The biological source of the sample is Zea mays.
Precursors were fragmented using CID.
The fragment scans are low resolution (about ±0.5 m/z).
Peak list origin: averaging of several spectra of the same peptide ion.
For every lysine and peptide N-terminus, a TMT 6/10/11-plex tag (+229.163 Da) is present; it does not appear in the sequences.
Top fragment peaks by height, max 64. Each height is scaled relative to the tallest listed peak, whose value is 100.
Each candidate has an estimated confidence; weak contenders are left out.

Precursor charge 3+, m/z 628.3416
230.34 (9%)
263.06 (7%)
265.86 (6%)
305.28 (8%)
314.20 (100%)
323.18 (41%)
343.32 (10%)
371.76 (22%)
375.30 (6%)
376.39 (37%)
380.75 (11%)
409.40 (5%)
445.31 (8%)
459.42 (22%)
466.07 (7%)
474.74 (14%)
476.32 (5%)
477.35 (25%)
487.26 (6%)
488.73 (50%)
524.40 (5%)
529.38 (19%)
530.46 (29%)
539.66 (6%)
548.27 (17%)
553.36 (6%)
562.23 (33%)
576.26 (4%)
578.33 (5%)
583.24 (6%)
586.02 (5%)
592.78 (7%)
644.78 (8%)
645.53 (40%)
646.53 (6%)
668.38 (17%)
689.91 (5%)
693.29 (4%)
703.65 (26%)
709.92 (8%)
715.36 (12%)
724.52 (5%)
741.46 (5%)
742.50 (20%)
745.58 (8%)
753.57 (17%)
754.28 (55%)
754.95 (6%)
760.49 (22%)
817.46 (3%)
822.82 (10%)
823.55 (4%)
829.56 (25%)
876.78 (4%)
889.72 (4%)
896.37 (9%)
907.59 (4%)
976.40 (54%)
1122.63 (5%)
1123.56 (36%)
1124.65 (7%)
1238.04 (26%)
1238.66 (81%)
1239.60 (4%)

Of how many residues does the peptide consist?
Its length is 12 residues.

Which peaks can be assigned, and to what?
[(376.39, "y1 +K"), (477.35, "y2 +T"), (548.27, "y3 +A"), (645.53, "y4 +P"), (323.18, "y4^2"), (760.49, "y5 +D"), (380.75, "y5^2"), (907.59, "y6 +F"), (343.32, "b1 +L"), (529.38, "b2 +W"), (715.36, "b4 +GE"), (829.56, "b5 +N"), (976.40, "b6 +F"), (488.73, "b6^2"), (1123.56, "b7 +F"), (562.23, "b7^2"), (1238.66, "b8 +D"), (668.38, "b9^2 +P"), (703.65, "b10^2 +A"), (754.28, "b11^2 +T"), (459.42, "y2-18"), (530.46, "y3-18"), (742.50, "y5-18"), (445.31, "y6-18^2"), (553.36, "b7-18^2"), (745.58, "b11-18^2"), (646.53, "y4 isotope"), (1124.65, "b7 isotope"), (1239.60, "b8 isotope")]

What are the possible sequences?
LWGENFFDPATK (near certain)

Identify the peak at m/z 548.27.
What appears at m/z 548.27 is y3, namely the last 3 residues (ATK), charge 1+.

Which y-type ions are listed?
y1, y2, y3, y4, y5 and y6.